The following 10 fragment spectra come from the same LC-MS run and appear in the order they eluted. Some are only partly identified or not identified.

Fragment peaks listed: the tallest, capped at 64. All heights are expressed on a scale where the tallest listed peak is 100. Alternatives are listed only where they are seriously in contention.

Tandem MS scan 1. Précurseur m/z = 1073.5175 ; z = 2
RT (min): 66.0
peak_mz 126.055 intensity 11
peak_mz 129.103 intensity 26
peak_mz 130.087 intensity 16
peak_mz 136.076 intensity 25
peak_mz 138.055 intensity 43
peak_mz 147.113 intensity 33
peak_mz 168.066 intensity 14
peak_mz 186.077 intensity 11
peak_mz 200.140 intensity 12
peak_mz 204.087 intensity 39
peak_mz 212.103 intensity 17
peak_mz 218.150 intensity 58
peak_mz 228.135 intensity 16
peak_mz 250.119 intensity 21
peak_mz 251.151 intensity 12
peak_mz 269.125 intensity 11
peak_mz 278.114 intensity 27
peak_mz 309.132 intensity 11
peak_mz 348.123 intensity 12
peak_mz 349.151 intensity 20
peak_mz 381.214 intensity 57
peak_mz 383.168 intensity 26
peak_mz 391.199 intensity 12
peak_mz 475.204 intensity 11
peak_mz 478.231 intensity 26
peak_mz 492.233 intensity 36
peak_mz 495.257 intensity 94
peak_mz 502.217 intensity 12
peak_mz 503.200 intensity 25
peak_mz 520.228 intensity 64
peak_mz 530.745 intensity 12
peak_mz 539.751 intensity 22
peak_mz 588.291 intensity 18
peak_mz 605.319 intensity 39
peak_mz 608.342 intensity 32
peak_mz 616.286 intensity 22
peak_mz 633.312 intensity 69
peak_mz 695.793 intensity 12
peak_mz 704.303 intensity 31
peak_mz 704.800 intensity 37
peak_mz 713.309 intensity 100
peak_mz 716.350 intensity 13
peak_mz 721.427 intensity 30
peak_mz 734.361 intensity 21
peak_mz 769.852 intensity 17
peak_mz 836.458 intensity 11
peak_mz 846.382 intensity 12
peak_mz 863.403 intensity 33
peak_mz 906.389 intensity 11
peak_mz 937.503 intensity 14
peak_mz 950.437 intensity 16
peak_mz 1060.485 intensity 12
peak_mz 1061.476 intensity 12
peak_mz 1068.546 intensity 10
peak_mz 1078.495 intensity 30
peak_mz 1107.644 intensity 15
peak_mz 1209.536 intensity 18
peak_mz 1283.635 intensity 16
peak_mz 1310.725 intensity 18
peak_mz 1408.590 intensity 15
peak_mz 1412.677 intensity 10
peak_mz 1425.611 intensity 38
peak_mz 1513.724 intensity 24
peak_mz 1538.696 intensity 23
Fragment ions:
  147.113 y1
  218.150 y2
  381.214 y3
  495.257 y4
  608.342 y5
  721.427 y6
  836.458 y7
  937.503 y8
  1068.546 y9
  1283.635 y11
  1412.677 y12
  1513.724 y13
  212.103 b2
  269.125 b3
  383.168 b4
  520.228 b5
  633.312 b6
  734.361 b7
  863.403 b8
  950.437 b9
  1078.495 b10
  539.751 b10^2+
  1209.536 b11
  1425.611 b13
  713.309 b13^2+
  1538.696 b14
  769.852 b14^2+
  129.103 y1-18
  130.087 y1-17
  200.140 y2-18
  478.231 y4-17
  502.217 b5-18
  503.200 b5-17
  616.286 b6-17
  716.350 b7-18
  846.382 b8-17
  1060.485 b10-18
  1061.476 b10-17
  530.745 b10-18^2+
  1408.590 b13-17
  704.303 b13-18^2+
  704.800 b13-17^2+
  492.233 a5
  605.319 a6
  228.135 internal IN
  250.119 internal NY-28
  251.151 internal HL
  278.114 internal NY
  309.132 internal GNH
  348.123 internal MTD
  349.151 internal NYA
  391.199 internal INY
  136.076 imm(Y)
Best hit: PNGNHLTESQMTDLINYAK (secure)
Order not shown by the fragments: P1-N2

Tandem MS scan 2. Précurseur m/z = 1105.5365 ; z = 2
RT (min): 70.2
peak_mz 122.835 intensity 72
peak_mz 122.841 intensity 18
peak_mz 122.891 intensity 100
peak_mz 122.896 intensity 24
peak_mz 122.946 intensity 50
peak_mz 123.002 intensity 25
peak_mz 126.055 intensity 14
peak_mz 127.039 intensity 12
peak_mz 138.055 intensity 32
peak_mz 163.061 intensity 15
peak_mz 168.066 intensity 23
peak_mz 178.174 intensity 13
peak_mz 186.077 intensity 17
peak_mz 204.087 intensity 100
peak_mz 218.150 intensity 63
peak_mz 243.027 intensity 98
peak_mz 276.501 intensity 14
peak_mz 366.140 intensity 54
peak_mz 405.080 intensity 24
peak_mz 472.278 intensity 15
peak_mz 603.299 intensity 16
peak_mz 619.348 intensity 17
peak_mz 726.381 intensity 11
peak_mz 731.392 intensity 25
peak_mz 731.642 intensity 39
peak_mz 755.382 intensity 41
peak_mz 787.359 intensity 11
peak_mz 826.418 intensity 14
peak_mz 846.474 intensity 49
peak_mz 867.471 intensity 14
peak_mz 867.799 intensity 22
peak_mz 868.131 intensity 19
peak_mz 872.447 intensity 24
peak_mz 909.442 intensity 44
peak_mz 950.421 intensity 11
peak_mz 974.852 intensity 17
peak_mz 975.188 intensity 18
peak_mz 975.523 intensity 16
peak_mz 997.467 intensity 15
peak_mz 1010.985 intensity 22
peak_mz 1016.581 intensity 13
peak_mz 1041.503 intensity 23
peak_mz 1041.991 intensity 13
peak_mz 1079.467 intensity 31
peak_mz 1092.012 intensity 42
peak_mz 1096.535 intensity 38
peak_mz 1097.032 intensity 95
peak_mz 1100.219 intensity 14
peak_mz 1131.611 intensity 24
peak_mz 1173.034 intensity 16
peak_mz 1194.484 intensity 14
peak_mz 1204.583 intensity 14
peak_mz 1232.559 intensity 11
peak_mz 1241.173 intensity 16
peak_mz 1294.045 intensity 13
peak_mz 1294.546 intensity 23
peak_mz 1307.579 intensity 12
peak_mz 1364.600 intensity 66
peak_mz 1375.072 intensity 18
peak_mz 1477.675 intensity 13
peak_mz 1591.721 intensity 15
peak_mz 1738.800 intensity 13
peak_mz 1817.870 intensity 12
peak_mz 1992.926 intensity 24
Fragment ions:
  218.150 y2
  787.359 y8
  950.421 y9
  1079.467 y10
  1194.484 y11
  1307.579 y12
  1364.600 y13
  1477.675 y14
  1591.721 y15
  1738.800 y16
  472.278 b4
  619.348 b5
  846.474 b7
  1016.581 b9
  1131.611 b10
  1992.926 b18
  1096.535 precursor-18^2+
  1097.032 precursor-17^2+
Best hit: KTEIFNIGLDEYAND[Dehydrated]ATDAK (uncertain); KTEIFNIGLDEYANDATD[Dehydrated]AK (uncertain); KTEIFNIGLDEYANDAT[Dehydrated]DAK (outside chance)
Same sequence; the site is what is uncertain.

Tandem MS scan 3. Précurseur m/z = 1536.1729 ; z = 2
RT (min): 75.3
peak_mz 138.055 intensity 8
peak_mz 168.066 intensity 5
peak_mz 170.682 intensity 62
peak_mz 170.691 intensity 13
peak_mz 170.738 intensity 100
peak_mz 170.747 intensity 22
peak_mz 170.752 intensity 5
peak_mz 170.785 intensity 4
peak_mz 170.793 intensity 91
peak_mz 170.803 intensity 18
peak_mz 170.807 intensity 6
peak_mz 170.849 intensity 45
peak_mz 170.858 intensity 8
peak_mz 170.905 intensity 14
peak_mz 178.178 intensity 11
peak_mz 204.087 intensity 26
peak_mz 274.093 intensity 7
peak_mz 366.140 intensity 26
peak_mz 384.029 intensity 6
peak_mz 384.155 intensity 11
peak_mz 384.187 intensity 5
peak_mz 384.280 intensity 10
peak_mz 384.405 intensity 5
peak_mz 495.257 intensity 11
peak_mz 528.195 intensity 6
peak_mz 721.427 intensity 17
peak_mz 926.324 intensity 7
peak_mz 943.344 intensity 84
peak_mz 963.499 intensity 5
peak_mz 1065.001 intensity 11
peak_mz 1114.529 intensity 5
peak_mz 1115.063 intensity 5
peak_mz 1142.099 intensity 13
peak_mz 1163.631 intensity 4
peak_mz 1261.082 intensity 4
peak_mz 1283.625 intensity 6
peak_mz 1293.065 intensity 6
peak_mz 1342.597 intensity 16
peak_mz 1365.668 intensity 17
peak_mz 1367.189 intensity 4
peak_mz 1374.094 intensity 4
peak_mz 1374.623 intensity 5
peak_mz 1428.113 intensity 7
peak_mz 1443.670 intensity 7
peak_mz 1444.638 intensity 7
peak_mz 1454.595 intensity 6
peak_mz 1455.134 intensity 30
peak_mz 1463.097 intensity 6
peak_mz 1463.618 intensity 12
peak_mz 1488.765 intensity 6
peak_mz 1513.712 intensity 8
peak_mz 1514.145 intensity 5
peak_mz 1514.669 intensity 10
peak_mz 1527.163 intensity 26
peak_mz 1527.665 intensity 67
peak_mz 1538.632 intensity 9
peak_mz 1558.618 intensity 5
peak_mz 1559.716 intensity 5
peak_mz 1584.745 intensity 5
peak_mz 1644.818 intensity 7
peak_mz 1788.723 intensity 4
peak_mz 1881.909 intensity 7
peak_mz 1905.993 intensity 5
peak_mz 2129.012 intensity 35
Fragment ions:
  495.257 y4
  721.427 y6
  1283.625 y11
  1513.712 y13
  2129.012 y19
  1065.001 y19^2+
  1261.082 y22^2+
  1342.597 y23^2+
  943.344 b8
  1558.618 b14
  1788.723 b16
  1463.097 b26^2+
  926.324 b8-17
  1454.595 b26-17^2+
  1527.163 precursor-18^2+
  1527.665 precursor-17^2+
  366.140 internal PNGN[Ammonia-loss]
  384.155 internal DPNG
Best hit: GTNDYYNDPNGN[Ammonia-loss]HLTESQMTDLINYAK (outside chance); GTNDYYNDPN[Ammonia-loss]GNHLTESQMTDLINYAK (outside chance)
Same sequence; the site is what is uncertain.

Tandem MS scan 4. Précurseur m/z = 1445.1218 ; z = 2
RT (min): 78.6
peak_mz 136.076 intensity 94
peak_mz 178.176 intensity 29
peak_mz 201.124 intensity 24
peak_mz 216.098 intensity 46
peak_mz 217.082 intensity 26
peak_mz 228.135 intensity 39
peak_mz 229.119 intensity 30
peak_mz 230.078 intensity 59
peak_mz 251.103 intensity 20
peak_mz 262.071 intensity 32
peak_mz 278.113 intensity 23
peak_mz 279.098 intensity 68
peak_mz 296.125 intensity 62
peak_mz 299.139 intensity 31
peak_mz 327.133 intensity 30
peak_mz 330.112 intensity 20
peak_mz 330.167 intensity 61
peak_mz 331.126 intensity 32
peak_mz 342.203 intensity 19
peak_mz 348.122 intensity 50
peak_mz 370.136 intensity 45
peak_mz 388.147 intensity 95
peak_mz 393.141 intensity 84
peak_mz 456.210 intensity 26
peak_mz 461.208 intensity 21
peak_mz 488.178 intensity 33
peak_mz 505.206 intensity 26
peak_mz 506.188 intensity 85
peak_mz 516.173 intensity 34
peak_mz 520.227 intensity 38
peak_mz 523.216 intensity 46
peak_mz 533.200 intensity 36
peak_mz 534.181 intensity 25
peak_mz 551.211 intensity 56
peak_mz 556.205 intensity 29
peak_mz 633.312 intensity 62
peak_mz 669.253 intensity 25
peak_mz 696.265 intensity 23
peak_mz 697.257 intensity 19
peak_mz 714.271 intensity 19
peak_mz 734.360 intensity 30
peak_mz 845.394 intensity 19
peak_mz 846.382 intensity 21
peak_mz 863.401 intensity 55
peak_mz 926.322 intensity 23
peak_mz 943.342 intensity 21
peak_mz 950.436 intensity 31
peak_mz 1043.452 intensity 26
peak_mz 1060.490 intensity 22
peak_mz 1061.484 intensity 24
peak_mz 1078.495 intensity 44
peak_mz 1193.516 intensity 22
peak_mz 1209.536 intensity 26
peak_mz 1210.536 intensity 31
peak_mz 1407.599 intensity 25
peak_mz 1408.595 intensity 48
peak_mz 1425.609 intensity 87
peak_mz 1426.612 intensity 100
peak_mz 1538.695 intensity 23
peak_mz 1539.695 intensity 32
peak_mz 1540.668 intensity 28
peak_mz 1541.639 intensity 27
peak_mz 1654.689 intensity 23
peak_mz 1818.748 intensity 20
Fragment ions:
  296.125 y2
  388.147 b4
  551.211 b5
  714.271 b6
  943.342 b8
  278.113 y2-18
  279.098 y2-17
  1407.599 y24-18^2+
  370.136 b4-18
  533.200 b5-18
  534.181 b5-17
  696.265 b6-18
  926.322 b8-17
  523.216 a5
  327.133 internal NDP
  330.112 internal MTD-18
  330.167 internal TDL
  331.126 internal TND
  342.203 internal DLI
  348.122 internal MTD
  393.141 internal NDY
  461.208 internal MTDL
  520.227 internal PNGNH
  556.205 internal NDYY
  633.312 internal PNGNHL
  136.076 imm(Y)
Best hit: GTNDYYNDPNGNHLTESQMTDLINY (uncertain)

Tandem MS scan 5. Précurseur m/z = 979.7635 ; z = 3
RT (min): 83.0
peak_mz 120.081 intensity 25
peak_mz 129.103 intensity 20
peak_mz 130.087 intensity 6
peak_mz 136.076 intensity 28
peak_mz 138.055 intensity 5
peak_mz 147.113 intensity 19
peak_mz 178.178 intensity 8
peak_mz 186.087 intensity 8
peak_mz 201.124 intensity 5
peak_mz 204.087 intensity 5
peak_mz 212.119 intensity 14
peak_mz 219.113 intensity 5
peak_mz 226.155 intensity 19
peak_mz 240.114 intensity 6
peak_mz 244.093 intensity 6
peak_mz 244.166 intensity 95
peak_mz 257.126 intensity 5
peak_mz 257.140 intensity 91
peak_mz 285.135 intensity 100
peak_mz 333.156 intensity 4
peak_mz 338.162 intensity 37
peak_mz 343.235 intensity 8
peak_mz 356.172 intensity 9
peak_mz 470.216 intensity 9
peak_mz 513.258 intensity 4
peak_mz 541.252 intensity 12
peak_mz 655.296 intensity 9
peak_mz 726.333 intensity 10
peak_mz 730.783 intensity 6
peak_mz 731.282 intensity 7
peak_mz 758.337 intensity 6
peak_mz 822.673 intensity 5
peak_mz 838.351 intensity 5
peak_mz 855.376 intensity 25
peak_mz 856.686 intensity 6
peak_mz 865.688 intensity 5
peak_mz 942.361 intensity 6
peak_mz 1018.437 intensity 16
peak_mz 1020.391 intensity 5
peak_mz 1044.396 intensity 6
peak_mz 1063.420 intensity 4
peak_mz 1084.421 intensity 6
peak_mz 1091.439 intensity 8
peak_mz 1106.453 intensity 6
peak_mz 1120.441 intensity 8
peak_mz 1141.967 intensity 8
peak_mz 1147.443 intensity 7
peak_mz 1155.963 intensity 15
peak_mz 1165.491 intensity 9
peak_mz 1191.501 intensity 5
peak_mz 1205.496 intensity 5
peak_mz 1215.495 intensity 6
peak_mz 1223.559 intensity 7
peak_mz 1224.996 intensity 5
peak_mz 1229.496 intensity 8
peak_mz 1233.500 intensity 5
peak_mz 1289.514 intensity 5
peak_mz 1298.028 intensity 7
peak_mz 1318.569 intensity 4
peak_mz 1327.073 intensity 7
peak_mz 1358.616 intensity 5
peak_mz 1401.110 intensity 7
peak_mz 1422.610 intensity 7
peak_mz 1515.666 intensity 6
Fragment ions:
  147.113 y1
  244.166 y2
  343.235 y3
  1223.559 y11
  1515.666 y13
  758.337 y13^2+
  1327.073 y24^2+
  285.135 b2
  356.172 b3
  470.216 b4
  541.252 b5
  655.296 b6
  726.333 b7
  855.376 b8
  1018.437 b9
  1422.610 b13
  1020.391 b18^2+
  1084.421 b19^2+
  1233.500 b22^2+
  1298.028 b23^2+
  129.103 y1-18
  130.087 y1-17
  226.155 y2-18
  1318.569 y24-17^2+
  338.162 b3-18
  838.351 b8-17
  1224.996 b22-17^2+
  1289.514 b23-17^2+
  257.140 a2
  513.258 a5
  186.087 internal AN
  219.113 internal FA
  244.093 internal NE
  257.126 internal ANA
  333.156 internal FAN
  120.081 imm(F)
  136.076 imm(Y)
Best hit: HFANANAEYFAADYESAEQALNEVPK with a calcium ion in place of two protons (+37.947 Da); the site is not settled (probable)

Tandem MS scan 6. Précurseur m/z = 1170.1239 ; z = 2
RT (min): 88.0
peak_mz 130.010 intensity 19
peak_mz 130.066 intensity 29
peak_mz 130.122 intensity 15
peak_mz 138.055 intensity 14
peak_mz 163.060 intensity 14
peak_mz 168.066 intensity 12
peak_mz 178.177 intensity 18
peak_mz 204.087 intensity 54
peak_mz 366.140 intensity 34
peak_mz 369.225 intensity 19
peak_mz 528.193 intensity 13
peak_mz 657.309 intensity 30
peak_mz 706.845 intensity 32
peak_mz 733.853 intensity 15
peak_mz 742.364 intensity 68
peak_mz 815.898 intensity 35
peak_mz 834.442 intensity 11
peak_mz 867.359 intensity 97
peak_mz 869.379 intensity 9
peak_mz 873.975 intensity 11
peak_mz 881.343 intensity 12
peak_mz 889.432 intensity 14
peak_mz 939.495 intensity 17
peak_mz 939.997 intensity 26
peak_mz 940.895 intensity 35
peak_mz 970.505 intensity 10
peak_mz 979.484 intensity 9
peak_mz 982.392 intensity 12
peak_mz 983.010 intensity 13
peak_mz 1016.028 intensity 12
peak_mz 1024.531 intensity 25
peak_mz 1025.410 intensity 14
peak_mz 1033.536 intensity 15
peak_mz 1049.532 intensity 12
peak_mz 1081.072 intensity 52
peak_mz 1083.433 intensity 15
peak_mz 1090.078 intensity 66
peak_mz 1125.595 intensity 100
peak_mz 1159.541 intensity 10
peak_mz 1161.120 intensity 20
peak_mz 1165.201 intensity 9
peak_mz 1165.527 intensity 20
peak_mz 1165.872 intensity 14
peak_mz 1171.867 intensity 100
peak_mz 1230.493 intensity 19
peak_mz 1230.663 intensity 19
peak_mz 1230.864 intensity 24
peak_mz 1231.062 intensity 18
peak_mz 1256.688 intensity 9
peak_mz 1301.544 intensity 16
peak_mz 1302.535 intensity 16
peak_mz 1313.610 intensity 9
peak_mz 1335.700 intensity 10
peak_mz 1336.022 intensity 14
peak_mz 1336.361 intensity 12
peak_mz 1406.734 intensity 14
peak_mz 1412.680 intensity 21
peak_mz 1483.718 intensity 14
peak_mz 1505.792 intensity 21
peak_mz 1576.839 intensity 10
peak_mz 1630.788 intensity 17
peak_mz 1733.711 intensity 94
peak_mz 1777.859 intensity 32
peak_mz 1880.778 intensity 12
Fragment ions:
  834.442 y9
  1049.532 y22^2+
  979.484 b9
  1406.734 b14
  1505.792 b15
  1576.839 b16
  873.975 b18^2+
  939.495 b19^2+
  983.010 b20^2+
  1033.536 b21^2+
  1090.078 b22^2+
  1125.595 b23^2+
  1024.531 b21-18^2+
  1081.072 b22-18^2+
  1161.120 precursor-18^2+
  939.997 b19^2+ M+1
Best hit: KLPETGTHDSAGLVVAGLMSTLAA (probable)
Order not shown by the fragments: K1-L2, P3-D9, S10-V14, G17-L18

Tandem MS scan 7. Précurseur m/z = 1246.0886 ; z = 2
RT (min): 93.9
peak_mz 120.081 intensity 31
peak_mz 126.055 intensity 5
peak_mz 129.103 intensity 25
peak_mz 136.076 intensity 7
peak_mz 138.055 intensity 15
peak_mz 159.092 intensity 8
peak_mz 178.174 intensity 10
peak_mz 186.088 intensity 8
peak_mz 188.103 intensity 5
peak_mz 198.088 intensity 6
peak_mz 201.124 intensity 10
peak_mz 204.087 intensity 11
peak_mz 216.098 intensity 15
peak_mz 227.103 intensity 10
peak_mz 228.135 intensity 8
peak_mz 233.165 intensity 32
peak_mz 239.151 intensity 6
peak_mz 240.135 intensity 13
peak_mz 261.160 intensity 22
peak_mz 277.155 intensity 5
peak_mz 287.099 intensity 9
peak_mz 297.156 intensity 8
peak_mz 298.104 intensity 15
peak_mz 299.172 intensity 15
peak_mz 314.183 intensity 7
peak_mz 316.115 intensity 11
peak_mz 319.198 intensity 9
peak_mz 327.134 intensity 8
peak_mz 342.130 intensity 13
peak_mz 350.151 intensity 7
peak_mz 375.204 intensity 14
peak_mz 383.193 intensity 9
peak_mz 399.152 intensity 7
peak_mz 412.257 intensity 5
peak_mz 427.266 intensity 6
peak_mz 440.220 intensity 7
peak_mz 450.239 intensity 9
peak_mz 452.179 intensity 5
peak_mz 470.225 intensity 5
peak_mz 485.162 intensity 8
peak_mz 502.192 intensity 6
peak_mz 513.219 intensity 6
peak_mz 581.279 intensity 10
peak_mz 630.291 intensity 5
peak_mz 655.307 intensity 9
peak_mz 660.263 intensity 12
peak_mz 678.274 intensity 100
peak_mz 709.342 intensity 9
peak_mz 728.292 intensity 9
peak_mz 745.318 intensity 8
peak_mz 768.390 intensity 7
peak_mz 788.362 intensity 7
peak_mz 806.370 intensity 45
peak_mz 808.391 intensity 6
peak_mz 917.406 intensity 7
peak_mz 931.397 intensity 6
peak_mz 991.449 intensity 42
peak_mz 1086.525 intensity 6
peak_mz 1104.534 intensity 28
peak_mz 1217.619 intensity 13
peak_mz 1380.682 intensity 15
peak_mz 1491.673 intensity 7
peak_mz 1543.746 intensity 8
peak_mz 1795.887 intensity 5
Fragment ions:
  452.179 y5
  678.274 y7
  806.370 y8
  991.449 y10
  1104.534 y11
  1217.619 y12
  1380.682 y13
  1543.746 y14
  261.160 b2
  375.204 b3
  660.263 y7-18
  788.362 y8-18
  917.406 y9-17
  1086.525 y11-18
  630.291 b6-17
  745.318 b7-17
  931.397 b8-17
  1795.887 b15-18
  233.165 a2
  186.088 internal GQ
  188.103 internal NT-28
  198.088 internal NT-18
  216.098 internal NT
  227.103 internal PE
  228.135 internal LN
  277.155 internal YI
  287.099 internal NGD
  299.172 internal LGQ
  314.183 internal GQK
  327.134 internal YY
  342.130 internal PED
  350.151 internal WY
  399.152 internal PEDG
  412.257 internal ILGQ
  427.266 internal LGQK
  440.220 internal YYI
  470.225 internal KPED
  120.081 imm(F)
  136.076 imm(Y)
  159.092 imm(W)
Best hit: FLNTNGDWYYILGQKPEDGGGF (probable)
Order not shown by the fragments: F1-L2, T4-W8, G13-Q14, P16-E17, D18-F22

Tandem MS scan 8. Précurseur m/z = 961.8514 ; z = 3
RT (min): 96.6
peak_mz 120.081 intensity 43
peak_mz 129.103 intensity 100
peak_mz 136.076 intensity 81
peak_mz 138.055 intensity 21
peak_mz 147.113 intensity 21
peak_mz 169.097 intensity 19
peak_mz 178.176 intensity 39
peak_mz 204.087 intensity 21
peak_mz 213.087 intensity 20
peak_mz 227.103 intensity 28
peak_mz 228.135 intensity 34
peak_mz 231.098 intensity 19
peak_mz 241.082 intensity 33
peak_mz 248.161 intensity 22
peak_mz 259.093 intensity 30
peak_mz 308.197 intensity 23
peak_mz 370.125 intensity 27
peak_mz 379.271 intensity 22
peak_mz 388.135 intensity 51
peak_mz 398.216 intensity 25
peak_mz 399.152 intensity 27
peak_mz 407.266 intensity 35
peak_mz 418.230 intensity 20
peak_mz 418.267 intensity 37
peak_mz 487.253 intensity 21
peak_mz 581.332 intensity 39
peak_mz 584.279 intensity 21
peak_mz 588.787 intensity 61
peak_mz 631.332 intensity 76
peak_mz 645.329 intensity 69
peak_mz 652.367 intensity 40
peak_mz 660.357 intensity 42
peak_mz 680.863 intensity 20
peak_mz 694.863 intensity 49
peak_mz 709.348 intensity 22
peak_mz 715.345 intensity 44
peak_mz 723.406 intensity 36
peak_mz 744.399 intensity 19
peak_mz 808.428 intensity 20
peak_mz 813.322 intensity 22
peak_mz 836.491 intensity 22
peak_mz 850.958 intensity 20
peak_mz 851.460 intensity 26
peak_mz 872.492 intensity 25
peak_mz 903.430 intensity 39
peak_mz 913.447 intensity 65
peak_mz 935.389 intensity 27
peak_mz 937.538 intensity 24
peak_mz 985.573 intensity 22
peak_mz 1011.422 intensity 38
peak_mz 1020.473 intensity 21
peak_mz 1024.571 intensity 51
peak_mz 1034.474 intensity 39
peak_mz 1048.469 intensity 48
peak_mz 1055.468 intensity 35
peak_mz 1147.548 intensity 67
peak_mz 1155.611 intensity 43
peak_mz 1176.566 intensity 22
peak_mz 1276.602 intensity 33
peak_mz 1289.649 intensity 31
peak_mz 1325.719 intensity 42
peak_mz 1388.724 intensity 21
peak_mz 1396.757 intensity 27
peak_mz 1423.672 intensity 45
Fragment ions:
  147.113 y1
  248.161 y2
  418.267 y4
  581.332 y5
  652.367 y6
  723.406 y7
  836.491 y8
  937.538 y9
  1024.571 y10
  1155.611 y11
  1325.719 y13
  1396.757 y14
  1176.566 b12
  588.787 b12^2+
  1289.649 b13
  645.329 b13^2+
  1388.724 b14
  694.863 b14^2+
  744.399 b15^2+
  808.428 b17^2+
  129.103 y1-18
  228.135 internal VAG
  136.076 imm(Y)
Best hit: KLPETGTHD[Dehydrated]SAGLVVAGLMSTLAAYGLTK (uncertain); KLPET[Dehydrated]GTHDSAGLVVAGLMSTLAAYGLTK (outside chance); KLPETGT[Dehydrated]HDSAGLVVAGLMSTLAAYGLTK (outside chance); KLPETGTHDS[Dehydrated]AGLVVAGLMSTLAAYGLTK (outside chance)
Same sequence; the site is what is uncertain.

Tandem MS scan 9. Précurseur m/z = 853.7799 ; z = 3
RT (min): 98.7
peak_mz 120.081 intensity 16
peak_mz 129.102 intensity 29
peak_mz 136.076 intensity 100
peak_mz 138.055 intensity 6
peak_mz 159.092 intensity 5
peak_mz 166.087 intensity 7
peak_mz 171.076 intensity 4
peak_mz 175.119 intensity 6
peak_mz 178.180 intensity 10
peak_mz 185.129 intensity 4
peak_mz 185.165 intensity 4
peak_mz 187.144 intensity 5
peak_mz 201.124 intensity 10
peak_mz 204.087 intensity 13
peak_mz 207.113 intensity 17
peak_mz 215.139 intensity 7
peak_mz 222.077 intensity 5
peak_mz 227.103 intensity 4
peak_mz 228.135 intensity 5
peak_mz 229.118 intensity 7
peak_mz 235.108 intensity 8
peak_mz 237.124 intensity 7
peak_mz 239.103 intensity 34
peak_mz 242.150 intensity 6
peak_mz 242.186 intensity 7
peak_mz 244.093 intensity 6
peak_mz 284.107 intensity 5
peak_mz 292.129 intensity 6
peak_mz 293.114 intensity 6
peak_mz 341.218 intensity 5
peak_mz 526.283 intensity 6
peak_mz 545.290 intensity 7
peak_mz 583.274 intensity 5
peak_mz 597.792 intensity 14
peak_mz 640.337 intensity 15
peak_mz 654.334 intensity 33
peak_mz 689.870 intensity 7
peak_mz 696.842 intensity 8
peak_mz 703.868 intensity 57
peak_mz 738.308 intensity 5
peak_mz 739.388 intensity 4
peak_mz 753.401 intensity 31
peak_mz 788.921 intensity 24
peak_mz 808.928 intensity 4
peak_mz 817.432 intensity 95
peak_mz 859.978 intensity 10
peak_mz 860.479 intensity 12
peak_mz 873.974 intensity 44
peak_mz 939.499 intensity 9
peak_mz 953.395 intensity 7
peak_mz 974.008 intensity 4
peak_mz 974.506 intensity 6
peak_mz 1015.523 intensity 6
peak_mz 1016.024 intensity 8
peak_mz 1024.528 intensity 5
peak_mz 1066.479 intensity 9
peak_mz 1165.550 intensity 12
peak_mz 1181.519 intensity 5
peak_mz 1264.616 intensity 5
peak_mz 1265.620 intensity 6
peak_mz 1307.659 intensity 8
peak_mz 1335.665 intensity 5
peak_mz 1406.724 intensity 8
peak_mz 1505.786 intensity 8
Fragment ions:
  239.103 y2
  242.186 b2
  597.792 b12^2+
  1307.659 b13
  654.334 b13^2+
  1406.724 b14
  703.868 b14^2+
  1505.786 b15
  753.401 b15^2+
  788.921 b16^2+
  817.432 b17^2+
  873.974 b18^2+
  939.499 b19^2+
  292.129 y3-18
  974.008 b20-18^2+
  974.506 b20-17^2+
  1024.528 b21-18^2+
  185.129 internal LA
  187.144 internal TL-28
  207.113 internal AY-28
  215.139 internal TL
  227.103 internal PE
  228.135 internal VAG
  235.108 internal AY
  242.150 internal AGL
  341.218 internal AGLV
  136.076 imm(Y)
Best hit: KLPETGTHDSAGLVVAGLMSTLAAYG (probable)
Order not shown by the fragments: K1-L2, P3-G12, S20-A24, Y25-G26

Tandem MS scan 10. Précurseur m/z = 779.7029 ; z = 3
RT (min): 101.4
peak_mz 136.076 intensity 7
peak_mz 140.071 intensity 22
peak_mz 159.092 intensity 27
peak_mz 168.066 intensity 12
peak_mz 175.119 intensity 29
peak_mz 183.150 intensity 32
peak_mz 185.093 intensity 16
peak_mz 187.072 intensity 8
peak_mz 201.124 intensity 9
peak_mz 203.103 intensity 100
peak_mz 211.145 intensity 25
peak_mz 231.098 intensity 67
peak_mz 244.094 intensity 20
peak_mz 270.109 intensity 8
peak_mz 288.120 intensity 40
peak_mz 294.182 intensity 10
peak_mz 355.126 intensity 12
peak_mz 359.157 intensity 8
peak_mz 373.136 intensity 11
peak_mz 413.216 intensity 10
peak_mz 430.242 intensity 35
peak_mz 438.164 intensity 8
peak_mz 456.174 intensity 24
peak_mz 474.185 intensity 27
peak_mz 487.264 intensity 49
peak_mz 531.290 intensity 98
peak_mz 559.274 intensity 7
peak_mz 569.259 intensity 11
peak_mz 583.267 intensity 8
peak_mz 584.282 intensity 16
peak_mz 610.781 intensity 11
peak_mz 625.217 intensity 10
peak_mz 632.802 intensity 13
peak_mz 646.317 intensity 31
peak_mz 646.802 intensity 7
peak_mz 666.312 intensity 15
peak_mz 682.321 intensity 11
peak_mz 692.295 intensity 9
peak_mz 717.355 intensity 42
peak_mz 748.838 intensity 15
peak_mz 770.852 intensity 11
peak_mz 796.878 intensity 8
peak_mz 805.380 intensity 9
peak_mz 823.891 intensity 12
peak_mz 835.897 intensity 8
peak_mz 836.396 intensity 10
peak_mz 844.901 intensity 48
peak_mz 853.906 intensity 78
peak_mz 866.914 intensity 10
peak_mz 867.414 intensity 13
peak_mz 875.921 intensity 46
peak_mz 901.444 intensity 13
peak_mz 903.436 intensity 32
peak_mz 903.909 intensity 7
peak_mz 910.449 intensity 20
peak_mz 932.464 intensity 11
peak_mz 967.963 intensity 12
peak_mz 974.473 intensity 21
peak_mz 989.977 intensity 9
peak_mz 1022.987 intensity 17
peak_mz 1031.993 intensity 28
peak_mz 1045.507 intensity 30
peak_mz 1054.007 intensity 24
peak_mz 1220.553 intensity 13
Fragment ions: no ion series assigned
Best hit: none found

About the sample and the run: The digestion used trypsin. For these measurements the instrument was Orbitrap Fusion Lumos and fragmentation was done by HCD.